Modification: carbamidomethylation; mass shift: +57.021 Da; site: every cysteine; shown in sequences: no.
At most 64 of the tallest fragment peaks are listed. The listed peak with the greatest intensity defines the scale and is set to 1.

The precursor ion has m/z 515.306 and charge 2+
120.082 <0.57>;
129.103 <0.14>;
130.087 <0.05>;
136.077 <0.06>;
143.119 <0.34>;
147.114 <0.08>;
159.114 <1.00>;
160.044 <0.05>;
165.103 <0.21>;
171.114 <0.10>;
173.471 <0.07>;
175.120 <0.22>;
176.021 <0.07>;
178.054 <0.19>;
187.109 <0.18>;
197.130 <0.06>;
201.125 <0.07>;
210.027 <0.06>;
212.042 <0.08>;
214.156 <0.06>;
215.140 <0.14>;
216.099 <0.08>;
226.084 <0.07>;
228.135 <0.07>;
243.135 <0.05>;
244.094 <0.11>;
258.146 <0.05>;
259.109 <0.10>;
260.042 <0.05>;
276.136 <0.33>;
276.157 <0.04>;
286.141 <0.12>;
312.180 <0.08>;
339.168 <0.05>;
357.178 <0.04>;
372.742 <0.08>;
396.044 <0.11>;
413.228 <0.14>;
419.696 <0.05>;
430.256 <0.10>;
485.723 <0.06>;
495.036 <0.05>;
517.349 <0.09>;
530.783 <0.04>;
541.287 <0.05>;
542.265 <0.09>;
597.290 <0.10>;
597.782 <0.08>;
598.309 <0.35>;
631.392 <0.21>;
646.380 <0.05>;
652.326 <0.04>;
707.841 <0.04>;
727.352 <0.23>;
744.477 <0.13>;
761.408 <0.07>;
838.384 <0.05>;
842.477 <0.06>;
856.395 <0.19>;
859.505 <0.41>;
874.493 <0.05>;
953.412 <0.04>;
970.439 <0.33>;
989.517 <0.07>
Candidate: GIDLNTLKR
ID confidence: 0.99
Chemical formula: C44H80N14O14; Theoretical neutral mass: 1028.5978 Da; Bond coverage: 5 of 8; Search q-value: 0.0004; Source protein: Putative phytoene dehydrogenase (Phytoene desaturase) (ctrI, Q1Q2X2); Protein's organism: Kuenenia stuttgartiensis; Observed mass: 1028.597 Da
Fragment annotation: 143.119: a2, 171.114: b2, 175.120: y1, 258.146: a3, 286.141: b3, 372.742: y6^2, 430.256: y7^2, 517.349: y4, 597.290: b6-NH3, 631.392: y5, 744.477: y6, 842.477: y7-NH3, 859.505: y7
Further peaks fit a co-eluting peptide: SVFQLNEEGQTHR, charge 3, m/z 515.59; its peaks: 187.109: b2, 312.180: y2, 413.228: y3, 541.287: y4, 598.309: y5, 727.352: y6, 856.395: y7, 970.439: y8

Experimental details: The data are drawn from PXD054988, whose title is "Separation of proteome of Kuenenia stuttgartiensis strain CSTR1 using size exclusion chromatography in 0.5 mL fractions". The sample was sourced from Candidatus Kuenenia stuttgartensis. The protease here was trypsin. Acquisition details: instrument Orbitrap Fusion, fragmentation HCD.